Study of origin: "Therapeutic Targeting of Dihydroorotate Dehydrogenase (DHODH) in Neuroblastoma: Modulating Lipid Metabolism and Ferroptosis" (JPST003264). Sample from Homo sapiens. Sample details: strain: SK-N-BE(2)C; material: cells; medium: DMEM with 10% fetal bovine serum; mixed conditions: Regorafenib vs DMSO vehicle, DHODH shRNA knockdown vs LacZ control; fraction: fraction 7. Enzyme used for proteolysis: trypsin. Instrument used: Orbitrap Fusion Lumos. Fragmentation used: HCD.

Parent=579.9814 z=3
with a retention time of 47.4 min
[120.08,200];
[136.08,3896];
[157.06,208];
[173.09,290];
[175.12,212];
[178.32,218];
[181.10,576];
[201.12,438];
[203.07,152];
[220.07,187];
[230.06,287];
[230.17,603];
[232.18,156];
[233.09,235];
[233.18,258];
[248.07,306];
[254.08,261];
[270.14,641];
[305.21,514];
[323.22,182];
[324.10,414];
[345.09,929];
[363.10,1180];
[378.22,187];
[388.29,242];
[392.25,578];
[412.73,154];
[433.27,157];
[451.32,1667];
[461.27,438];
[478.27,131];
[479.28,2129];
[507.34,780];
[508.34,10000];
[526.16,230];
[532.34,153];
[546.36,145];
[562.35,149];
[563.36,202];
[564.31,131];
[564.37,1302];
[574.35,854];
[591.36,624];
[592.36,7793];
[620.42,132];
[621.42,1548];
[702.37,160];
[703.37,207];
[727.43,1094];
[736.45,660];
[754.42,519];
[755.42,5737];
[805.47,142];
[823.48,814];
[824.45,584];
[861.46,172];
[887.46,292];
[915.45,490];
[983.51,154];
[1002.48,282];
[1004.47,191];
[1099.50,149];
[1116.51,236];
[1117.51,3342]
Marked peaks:
y1 451.32
y2 508.34
y3 621.42
y4 736.45
y5 823.48
y6 983.51
b1 392.25
b2 479.28
b3 592.36
b4 755.42
b5 915.45
b6 1002.48
b7 1117.51
y5-H2O 805.47
b2-H2O 461.27
b3-H2O 574.35
b7-H2O 1099.50
a3 564.37
a4 727.43
a5 887.46
int. SL 201.12
int. SD 203.07
int. C(cam)S-CO 220.07
int. C(cam)S-H2O 230.06
int. C(cam)S 248.07
int. YC(cam) 324.10
int. C(cam)SD-H2O 345.09
int. C(cam)SD 363.10
int. YC(cam)SD 526.16
Imm-Y 136.08
tag ion 305.21
What it could be:
1. (tmtpro)-SSLYC(cam)SDIGK(tmtpro), 99%
Chemical formula: C63[13C]14H126N14[15N]4O24S | Theoretical neutral mass: 1736.9264 Da | Precursor error: -2.3 ppm | Explained intensity: 84% | Cleavages seen: 9 of 9 | From protein: 2-oxoadipate dehydrogenase complex component E1 (DHTKD1, Q96HY7) | Location: 379-388 | Organism: Homo sapiens | Precursor neutral mass: 1736.922 Da